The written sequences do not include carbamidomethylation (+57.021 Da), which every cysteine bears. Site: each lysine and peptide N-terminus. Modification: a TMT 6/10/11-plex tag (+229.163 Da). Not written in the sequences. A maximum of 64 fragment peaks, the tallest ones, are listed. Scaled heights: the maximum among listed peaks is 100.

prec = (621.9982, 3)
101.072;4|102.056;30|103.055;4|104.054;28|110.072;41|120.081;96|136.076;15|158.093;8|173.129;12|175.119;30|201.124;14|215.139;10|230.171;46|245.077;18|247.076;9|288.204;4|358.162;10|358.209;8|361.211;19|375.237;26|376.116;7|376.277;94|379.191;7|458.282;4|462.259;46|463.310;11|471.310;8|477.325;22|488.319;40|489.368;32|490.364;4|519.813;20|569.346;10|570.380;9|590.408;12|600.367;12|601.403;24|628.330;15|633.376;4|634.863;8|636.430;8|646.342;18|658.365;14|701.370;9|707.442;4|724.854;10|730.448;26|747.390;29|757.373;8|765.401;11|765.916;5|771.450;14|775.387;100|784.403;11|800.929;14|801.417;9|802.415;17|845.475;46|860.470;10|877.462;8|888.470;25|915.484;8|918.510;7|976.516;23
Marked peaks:
* 102.06 = E immonium
* 104.05 = M immonium
* 158.09 = y1-NH3
* 175.12 = y1
* 230.17 = whole tag
* 288.20 = y2
* 358.16 = internal DEI
* 358.21 = y3-NH3
* 361.21 = b1
* 375.24 = y3
* 376.12 = internal MDE
* 462.26 = b2
* 488.32 = y4
* 601.40 = y5
* 628.33 = b4-H2O
* 646.34 = b4
* 730.45 = y6
* 747.39 = a5
* 757.37 = b5-H2O
* 775.39 = b5
* 845.48 = y7
* 888.47 = b6
* 976.52 = y8
Shortlist:
- MTPSELMDEIISIR | 0.99
Modified residues: only the fixed ones
Monoisotopic mass: 1862.9685 Da
Bond coverage: 12 of 13
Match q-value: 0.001
From protein: Myoferlin (MYOF, Q9NZM1)
Position in protein: 251-264
Species: Homo sapiens
Order taken from the database: P3-S4

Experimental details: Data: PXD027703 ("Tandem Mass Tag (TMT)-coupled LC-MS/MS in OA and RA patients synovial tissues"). Organism of origin: Homo sapiens. Sample conditions: run type: fraction series; material: synovial tissue; mixed groups: rheumatoid arthritis pools and osteoarthritis pools; extract: high pH reversed-phase peptide fraction. Protein digestion was performed with trypsin. Instrument: Q Exactive; fragmentation: HCD.